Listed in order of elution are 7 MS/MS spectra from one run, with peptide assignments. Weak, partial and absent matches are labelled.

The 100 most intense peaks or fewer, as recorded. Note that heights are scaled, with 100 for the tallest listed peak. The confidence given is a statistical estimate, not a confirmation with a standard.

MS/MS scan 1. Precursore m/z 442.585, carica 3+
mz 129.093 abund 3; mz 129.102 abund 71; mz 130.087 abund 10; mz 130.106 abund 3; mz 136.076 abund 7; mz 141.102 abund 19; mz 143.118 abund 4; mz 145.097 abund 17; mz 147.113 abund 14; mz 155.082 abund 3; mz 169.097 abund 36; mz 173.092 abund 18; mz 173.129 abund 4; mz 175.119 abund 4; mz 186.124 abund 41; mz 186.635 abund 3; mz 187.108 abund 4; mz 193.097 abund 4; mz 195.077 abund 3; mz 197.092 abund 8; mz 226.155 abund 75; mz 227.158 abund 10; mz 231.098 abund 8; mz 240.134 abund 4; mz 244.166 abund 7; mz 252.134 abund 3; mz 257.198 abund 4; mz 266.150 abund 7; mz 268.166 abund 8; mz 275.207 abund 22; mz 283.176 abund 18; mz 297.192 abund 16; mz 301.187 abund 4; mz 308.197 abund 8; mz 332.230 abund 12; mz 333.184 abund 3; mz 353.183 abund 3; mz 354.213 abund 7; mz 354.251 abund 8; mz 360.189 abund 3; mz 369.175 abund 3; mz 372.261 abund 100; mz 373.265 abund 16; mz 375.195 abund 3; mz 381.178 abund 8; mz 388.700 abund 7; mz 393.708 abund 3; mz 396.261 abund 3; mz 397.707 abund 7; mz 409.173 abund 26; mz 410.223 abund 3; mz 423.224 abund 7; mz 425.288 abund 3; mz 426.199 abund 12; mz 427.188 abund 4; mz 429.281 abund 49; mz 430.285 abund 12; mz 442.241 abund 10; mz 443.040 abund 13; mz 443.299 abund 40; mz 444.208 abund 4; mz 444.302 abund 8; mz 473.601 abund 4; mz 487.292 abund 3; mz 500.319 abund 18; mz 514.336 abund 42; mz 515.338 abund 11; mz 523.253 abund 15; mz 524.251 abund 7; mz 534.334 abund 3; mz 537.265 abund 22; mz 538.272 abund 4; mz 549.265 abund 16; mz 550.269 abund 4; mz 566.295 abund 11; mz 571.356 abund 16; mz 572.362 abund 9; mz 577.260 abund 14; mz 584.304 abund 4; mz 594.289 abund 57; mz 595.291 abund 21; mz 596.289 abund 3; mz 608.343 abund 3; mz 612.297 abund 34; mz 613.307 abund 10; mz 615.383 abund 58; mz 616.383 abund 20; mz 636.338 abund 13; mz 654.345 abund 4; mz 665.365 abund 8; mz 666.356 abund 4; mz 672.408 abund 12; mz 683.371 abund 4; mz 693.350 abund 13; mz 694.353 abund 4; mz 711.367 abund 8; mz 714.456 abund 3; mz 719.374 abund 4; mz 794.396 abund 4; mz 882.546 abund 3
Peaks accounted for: y1 147.113, y2 275.207, y3 372.261, y3(2+) 186.635, y5 514.336, y6 615.383, y6(2+) 308.197, y7 714.456, y9 882.546, y10(2+) 534.334, b3 444.208, b5 612.297, b6 711.367, y1-18 129.102, y1-17 130.087, y2-18 257.198, y3-18 354.251, y4-18 425.288, b3-18 426.199, b3-17 427.188, b4-18 523.253, b5-18 594.289, b6-18 693.350, b7-18 794.396, b7-18(2+) 397.707, a2 231.098, a5 584.304, a6 683.371, internal AAP 240.134, internal PAV 268.166, internal APK 297.192, internal K[+57.0215]PA 354.213, y1-18 isotope 130.106, y3 isotope 373.265, y5 isotope 515.338, b4-18 isotope 524.251, b5-18 isotope 595.291, b5-18 2nd isotope 596.289, y6 isotope 616.383, b6-18 isotope 694.353
Best hit: EEK[+57.0215]PAVTAAPKK
Estimated confidence: 85%
Mods: carbamidomethylation on K3 | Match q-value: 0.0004 | Protein match: Alpha-crystallin B chain (CRYAB, P02511) | Position in protein: 164-175 | Protein's organism: Homo sapiens | Measured neutral mass: 1324.733 Da

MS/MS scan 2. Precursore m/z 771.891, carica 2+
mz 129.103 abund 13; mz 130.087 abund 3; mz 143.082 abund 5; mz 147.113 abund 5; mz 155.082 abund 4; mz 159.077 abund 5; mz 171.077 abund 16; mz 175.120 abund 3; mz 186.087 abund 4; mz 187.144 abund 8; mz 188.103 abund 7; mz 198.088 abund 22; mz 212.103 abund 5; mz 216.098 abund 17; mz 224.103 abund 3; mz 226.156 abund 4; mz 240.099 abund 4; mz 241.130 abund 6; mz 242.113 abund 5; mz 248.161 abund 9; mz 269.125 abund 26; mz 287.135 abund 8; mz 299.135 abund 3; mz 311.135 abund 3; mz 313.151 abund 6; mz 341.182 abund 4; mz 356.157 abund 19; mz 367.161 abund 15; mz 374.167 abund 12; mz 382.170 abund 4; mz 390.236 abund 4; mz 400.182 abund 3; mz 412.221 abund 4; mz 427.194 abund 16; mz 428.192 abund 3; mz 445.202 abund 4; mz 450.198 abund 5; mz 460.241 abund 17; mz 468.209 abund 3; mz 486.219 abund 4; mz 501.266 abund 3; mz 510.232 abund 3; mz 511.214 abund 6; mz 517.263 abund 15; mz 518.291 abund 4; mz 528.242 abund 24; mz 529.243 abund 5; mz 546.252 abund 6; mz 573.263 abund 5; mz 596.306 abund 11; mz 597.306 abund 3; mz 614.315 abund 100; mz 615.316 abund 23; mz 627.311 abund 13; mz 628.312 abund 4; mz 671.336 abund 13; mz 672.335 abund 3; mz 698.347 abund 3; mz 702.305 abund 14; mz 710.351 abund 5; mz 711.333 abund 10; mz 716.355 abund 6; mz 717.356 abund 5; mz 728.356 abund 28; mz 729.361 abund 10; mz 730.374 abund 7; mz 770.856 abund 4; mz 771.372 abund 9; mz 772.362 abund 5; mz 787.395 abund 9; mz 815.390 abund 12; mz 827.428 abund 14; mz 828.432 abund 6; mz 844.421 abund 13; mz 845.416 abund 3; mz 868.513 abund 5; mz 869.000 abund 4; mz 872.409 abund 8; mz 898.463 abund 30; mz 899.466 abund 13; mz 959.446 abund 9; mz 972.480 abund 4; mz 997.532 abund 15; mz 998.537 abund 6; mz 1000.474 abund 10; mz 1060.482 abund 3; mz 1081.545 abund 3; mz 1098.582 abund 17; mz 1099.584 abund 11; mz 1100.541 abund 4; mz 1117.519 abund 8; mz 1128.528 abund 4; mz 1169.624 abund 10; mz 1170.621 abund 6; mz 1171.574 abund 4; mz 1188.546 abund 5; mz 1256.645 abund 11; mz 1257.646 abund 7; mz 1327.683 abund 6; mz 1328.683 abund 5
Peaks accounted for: y1 147.113, y2 248.161, y4 460.241, y5 517.263, y6 614.315, y7 728.356, y8 827.428, y9 898.463, y10 997.532, y11 1098.582, y12 1169.624, y13 1256.645, y14 1327.683, b2 216.098, b3 287.135, b4 374.167, b5 445.202, b6 546.252, b8 716.355, y1-18 129.103, y1-17 130.087, y6-18 596.306, y7-18 710.351, y7-17 711.333, y11-17 1081.545, b2-18 198.088, b3-18 269.125, b4-18 356.157, b5-18 427.194, b6-18 528.242, b7-18 627.311, b8-18 698.347, a2 188.103, internal PG 155.082, internal SA 159.077, internal NP 212.103, internal PGPD 367.161, internal PGPDT 468.209, b6-18 isotope 529.243, y6-18 isotope 597.306, y6 isotope 615.316, b7-18 isotope 628.312, b8 isotope 717.356, y7 isotope 729.361, y8 isotope 828.432, y9 isotope 899.466, y10 isotope 998.537, y11 isotope 1099.584, y12 isotope 1170.621, y13 isotope 1257.646, y14 isotope 1328.683
Best hit: [+57.0215]-ASASATVAVNPGPDTK
Estimated confidence: 85%
Mods: carbamidomethylation on the N-terminus | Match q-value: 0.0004 | Protein match: Beta-crystallin B1 (CRYBB1, P53674) | Position in protein: 7-22 | Protein's organism: Homo sapiens | Measured neutral mass: 1541.767 Da

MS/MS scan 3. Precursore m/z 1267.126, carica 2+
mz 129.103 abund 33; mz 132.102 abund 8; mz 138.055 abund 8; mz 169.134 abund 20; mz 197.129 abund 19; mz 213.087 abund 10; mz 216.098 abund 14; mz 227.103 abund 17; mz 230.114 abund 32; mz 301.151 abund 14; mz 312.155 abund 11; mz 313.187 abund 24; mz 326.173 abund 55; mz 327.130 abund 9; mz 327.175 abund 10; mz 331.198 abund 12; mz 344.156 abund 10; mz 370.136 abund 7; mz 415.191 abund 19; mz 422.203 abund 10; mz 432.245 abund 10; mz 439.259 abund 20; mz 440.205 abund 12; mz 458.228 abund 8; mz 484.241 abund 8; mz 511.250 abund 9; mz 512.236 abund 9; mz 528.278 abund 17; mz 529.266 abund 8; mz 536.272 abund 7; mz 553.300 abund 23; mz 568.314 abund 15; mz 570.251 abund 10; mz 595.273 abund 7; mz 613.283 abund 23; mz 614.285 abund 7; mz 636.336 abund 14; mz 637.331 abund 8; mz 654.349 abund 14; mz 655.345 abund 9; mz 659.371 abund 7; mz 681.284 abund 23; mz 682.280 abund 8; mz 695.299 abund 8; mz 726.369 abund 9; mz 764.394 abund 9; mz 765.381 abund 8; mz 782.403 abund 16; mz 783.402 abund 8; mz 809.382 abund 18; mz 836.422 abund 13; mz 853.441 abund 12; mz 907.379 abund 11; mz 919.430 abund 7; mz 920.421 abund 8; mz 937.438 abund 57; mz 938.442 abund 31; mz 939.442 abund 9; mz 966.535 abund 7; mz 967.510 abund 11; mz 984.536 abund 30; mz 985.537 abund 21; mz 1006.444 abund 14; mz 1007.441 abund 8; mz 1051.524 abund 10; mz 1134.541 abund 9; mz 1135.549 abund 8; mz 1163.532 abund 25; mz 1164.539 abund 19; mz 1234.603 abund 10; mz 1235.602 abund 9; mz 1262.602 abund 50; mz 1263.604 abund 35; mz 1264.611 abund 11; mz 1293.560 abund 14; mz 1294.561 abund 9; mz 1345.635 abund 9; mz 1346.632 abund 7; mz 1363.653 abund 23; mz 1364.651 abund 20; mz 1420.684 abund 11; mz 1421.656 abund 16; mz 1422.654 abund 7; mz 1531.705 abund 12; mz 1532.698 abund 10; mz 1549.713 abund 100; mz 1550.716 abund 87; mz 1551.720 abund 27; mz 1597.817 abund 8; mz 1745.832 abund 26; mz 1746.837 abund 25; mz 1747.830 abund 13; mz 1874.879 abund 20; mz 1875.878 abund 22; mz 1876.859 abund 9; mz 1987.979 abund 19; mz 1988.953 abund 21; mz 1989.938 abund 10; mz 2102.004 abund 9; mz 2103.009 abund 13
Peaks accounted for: y1 132.102, y3 331.198, y4 432.245, y6 659.371, y9 984.536, b6 568.314, b10 937.438, b12 1163.532, b13 1262.602, b14 1363.653, b16 1549.713, b18 1745.832, b19 1874.879, b20 1987.979, b21 2102.004, y3-18 313.187, y5-18 528.278, y5-17 529.266, y9-18 966.535, y9-17 967.510, b7-18 637.331, b9-17 809.382, b10-18 919.430, b14-18 1345.635, b16-18 1531.705, a13 1234.603, internal PV-28 169.134, internal PV 197.129, internal PD 213.087, internal NT 216.098, internal PE 227.103, internal TQ 230.114, internal VSN 301.151, internal PDV 312.155, internal PEV 326.173, internal NTQ 344.156, internal SNGQ[-17.0265] 370.136, internal NTQA 415.191, internal ELNT 458.228, internal PEVTG 484.241, internal PVELN 553.300, internal PDVSNG 570.251, internal PEVTGE 613.283, internal PVELNT 654.349, internal PEV isotope 327.175, internal PEVTGE isotope 614.285, b10 isotope 938.442, b10 2nd isotope 939.442, y9 isotope 985.537, b12 isotope 1164.539, a13 isotope 1235.602, b13 isotope 1263.604, b13 2nd isotope 1264.611, b14-18 isotope 1346.632, b14 isotope 1364.651, b16-18 isotope 1532.698, b16 isotope 1550.716, b16 2nd isotope 1551.720, b18 isotope 1746.837, b18 2nd isotope 1747.830, b19 isotope 1875.878, b21 isotope 2103.009
Best hit: GAKPDVSNGQ[-17.0265]PEVTGEPVELNTQAL
Estimated confidence: 40%
Runners-up: GAKPDVSN[-17.0265]GQPEVTGEPVELNTQAL, 35%
Measured neutral mass: 2532.237 Da

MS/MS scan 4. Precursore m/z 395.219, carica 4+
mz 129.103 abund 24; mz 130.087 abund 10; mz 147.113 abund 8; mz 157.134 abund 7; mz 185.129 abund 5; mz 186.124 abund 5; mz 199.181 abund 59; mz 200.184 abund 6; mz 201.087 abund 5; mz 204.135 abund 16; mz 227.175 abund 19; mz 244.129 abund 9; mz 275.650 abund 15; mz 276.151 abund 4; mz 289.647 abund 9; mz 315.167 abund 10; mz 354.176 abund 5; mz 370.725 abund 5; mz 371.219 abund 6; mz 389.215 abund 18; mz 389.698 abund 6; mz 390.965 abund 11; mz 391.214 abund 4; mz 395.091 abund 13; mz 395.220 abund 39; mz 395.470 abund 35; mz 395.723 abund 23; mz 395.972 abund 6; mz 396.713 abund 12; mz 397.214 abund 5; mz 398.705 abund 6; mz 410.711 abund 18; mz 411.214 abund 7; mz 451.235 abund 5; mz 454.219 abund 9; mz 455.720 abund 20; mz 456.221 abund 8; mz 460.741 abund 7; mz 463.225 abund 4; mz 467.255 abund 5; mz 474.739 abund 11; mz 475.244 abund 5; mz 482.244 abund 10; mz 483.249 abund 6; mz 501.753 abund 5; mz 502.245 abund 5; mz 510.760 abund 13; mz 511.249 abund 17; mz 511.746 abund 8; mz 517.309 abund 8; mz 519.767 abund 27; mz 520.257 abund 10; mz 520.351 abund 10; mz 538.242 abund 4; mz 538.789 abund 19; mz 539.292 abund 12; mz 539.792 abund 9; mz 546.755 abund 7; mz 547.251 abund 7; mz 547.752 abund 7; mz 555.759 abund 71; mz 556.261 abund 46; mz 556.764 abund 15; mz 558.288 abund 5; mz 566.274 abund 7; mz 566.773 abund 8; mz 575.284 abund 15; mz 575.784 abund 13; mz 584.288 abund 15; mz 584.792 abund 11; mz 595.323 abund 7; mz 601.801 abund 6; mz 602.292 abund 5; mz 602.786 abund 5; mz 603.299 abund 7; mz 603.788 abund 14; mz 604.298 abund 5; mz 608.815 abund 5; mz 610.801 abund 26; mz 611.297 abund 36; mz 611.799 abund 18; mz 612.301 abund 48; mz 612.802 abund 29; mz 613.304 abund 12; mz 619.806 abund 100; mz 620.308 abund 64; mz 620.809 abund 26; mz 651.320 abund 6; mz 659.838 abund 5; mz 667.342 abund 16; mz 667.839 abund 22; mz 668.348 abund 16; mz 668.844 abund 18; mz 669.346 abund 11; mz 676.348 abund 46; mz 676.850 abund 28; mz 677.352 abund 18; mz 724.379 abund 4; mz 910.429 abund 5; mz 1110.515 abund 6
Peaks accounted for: y1 147.113, y2 204.135, y4 389.215, y5 517.309, y8(2+) 463.225, y9(2+) 519.767, y10(2+) 584.288, y11(2+) 619.806, y12(2+) 676.348, y12(3+) 451.235, b2 227.175, b10(2+) 595.323, y1-18 129.103, y1-17 130.087, y2-18 186.124, y3-17 315.167, y7-17(2+) 371.219, y8-18(2+) 454.219, y9-18(2+) 510.760, y9-17(2+) 511.249, y10-18(2+) 575.284, y11-18(2+) 610.801, y11-17(2+) 611.297, y12-18(2+) 667.342, y12-17(2+) 667.839, y13-17(2+) 724.379, a2 199.181, precursor-17(4+) 390.965, precursor(4+) 395.220, internal LA-28 157.134, internal LA 185.129, internal AE 201.087, a2 isotope 200.184, precursor-17(4+) isotope 391.214, precursor(4+) isotope 395.470, precursor(4+) 2nd isotope 395.723, precursor(4+) 3rd isotope 395.972, y9-17(2+) isotope 511.746, y10-18(2+) isotope 575.784, y10(2+) isotope 584.792, y11-17(2+) isotope 611.799, y11(2+) isotope 620.308, y11(2+) 2nd isotope 620.809, y12(2+) isotope 676.850, y12(2+) 2nd isotope 677.352
Best hit: ILLAELEQLKGQGK, carrying a calcium ion in place of two protons (+37.947 Da) at an undetermined site
Estimated confidence: 90%
Protein match: Vimentin (VIM, P08670) | Position in protein: 130-143 | Protein's organism: Homo sapiens | Measured neutral mass: 1576.847 Da

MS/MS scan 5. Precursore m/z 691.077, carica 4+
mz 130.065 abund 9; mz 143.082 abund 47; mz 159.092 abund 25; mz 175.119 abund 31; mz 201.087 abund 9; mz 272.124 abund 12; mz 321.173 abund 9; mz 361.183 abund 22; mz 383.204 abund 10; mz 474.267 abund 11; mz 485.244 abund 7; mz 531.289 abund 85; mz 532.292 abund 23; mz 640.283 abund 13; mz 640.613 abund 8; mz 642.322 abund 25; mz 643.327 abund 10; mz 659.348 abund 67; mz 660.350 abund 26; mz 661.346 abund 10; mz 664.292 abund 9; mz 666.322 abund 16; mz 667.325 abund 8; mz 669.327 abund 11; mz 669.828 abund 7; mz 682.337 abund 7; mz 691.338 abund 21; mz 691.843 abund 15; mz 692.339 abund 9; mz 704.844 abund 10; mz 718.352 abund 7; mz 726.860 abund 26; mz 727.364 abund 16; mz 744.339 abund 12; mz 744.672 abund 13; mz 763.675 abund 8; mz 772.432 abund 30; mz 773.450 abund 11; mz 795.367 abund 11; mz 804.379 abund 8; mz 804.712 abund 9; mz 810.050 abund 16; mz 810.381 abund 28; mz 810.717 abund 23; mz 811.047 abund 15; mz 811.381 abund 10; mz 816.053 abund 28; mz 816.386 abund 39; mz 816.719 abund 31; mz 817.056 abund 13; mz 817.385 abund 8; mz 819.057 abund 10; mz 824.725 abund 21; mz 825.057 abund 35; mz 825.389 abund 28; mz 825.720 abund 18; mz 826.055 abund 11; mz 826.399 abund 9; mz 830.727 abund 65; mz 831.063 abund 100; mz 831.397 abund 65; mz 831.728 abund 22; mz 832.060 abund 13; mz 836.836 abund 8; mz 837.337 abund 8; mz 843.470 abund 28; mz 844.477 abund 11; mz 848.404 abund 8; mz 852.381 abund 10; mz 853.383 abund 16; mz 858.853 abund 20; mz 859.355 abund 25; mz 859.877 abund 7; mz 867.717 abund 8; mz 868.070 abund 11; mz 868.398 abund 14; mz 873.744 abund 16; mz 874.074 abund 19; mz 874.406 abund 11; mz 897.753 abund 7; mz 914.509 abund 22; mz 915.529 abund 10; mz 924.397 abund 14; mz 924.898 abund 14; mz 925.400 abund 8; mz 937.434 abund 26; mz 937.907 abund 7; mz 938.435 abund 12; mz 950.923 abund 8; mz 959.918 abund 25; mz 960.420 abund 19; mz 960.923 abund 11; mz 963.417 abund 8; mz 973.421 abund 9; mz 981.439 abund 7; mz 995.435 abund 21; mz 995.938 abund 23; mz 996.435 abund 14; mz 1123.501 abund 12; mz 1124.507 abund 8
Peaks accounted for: no assignments
Best hit: none found
Measured neutral mass: 2760.279 Da

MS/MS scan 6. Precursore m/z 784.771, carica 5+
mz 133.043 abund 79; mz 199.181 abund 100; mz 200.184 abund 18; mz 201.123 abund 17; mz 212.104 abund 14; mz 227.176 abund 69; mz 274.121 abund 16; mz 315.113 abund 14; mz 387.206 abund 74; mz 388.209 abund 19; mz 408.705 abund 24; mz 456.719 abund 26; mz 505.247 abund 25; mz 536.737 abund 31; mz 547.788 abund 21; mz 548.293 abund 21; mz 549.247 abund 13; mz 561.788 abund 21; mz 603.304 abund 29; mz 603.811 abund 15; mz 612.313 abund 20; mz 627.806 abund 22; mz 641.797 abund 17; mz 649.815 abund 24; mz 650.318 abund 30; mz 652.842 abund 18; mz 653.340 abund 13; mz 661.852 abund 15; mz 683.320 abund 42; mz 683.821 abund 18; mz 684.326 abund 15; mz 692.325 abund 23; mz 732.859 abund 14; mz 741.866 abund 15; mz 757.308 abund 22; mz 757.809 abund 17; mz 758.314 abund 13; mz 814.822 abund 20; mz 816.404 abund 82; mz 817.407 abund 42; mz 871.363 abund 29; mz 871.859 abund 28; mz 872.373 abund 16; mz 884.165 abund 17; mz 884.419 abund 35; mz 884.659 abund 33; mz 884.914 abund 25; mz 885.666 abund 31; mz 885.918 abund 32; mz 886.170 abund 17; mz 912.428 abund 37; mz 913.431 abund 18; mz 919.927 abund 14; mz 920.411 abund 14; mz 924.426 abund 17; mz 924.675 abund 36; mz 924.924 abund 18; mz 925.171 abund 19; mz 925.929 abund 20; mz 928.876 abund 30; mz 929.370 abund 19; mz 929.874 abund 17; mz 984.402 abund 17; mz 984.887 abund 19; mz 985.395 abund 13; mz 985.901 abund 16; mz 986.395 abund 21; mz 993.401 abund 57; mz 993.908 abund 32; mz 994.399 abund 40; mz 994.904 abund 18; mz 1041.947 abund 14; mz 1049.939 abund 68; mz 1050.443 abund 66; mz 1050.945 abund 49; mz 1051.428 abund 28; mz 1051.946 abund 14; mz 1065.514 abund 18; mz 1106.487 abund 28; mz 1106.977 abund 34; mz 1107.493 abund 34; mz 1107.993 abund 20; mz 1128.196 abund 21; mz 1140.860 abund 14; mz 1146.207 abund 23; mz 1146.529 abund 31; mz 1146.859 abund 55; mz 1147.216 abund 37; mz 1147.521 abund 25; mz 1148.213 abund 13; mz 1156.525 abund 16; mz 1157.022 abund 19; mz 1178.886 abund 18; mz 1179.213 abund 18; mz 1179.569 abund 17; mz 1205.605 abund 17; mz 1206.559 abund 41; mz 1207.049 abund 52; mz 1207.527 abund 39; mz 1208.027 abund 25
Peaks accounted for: y5 549.247, y8 816.404, y8(2+) 408.705, y13(2+) 757.308, y14(2+) 814.822, y15(2+) 871.363, y16(2+) 928.876, y17(2+) 993.401, y18(2+) 1049.939, y19(2+) 1106.487, y31(3+) 1146.207, b2 227.176, b3 387.206, b12(2+) 649.815, y17-18(2+) 984.402, y17-17(2+) 984.887, a2 199.181, internal PGG 212.104, internal C[+57.0215]PG 315.113, imm C(cam) 133.043, a2 isotope 200.184, b3 isotope 388.209, b12(2+) isotope 650.318, y13(2+) isotope 757.809, y13(2+) 2nd isotope 758.314, y8 isotope 817.407, y15(2+) isotope 871.859, y16(2+) isotope 929.370, y16(2+) 2nd isotope 929.874, y17-17(2+) isotope 985.395, y17-17(2+) 2nd isotope 985.901, y17-17(2+) 3rd isotope 986.395, y17(2+) isotope 993.908, y18(2+) isotope 1050.443, y18(2+) 2nd isotope 1050.945
Best hit: ILC[+57.0215]PGGEGFRPNPITVILEDIDEC[+57.0215]QELPGLC[+57.0215]QGGK with a calcium ion in place of two protons (+37.947 Da); the site is not settled
Estimated confidence: 90%
Protein match: Fibrillin-1 (FBN1, P35555) | Position in protein: 1587-1621 | Protein's organism: Homo sapiens | Measured neutral mass: 3918.819 Da

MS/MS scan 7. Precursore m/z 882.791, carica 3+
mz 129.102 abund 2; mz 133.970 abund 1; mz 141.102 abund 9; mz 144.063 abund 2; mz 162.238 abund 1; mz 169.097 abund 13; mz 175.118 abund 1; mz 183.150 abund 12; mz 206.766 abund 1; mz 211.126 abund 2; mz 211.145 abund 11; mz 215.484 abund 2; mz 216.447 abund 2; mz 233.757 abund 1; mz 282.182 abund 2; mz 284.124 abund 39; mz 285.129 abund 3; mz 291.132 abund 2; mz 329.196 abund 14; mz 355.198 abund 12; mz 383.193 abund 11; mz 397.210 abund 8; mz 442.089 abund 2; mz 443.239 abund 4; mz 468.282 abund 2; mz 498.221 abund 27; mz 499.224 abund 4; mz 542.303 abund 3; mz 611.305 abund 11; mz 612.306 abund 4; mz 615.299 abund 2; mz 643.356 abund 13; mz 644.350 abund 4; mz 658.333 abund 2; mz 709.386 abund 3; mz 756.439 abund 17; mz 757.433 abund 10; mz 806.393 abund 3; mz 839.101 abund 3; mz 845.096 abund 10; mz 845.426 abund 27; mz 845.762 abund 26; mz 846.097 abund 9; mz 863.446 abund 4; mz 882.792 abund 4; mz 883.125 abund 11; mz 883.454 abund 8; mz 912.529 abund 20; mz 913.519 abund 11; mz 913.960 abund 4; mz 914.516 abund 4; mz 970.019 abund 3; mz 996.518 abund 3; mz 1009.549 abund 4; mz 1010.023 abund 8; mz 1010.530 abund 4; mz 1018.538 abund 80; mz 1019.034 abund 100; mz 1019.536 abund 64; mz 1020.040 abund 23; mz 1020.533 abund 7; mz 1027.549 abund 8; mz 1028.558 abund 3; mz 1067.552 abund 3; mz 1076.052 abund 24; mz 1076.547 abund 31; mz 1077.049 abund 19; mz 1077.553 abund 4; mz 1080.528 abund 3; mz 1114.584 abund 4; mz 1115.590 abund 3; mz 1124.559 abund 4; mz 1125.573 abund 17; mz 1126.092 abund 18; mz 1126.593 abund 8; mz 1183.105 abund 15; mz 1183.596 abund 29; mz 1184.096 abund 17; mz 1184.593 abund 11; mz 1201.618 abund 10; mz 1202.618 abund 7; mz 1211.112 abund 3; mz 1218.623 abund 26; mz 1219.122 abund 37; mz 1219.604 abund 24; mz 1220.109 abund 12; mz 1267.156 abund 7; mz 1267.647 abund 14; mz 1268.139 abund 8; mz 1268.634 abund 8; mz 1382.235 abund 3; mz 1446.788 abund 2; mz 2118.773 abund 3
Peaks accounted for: no assignments
Best hit: no peptide assigned
Measured neutral mass: 2645.351 Da

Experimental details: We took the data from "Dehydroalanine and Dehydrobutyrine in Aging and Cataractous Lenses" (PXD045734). Organism(s): Homo sapiens. Experimental condition: material: lens fiber cells; extract: urea-insoluble fraction. The protease here was trypsin. Acquisition: HCD on Q Exactive.